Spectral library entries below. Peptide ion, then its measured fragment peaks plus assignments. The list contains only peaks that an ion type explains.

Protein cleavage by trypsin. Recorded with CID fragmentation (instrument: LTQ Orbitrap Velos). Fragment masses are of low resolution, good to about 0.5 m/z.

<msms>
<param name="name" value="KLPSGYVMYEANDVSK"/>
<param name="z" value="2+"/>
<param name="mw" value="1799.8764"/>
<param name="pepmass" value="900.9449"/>
<mz_array>1568.82 1567.79 1560.78 1559.77 1469.78 1468.76 1463.81 1462.70 1376.83 1375.70 1319.79 1318.75 1169.67 1168.65 1156.62 1155.67 1057.60 1056.54 1040.58 1039.57 926.50 925.51 837.18 780.61 763.52 762.35 633.35 562.37</mz_array>
<intensity_array>44 54 155 205 24 29 21 25 42 51 20 38 17 45 47 120 105 182 19 34 55 145 325 999 29 89 58 22</intensity_array>
<assignment>"b14 13C" "b14" "y14 13C" "y14" "b13 13C" "b13" "y13 13C" "y13" "y12 13C" "y12" "y11 13C" "y11" "b10 13C" "b10" "y10 13C" "y10" "y9 13C" "y9" "b9 13C" "b9" "y8 13C" "y8" "y15++" "y14++" "y7 13C" "y7" "y6" "y5"</assignment>
</msms>
How sure: very strong, 99%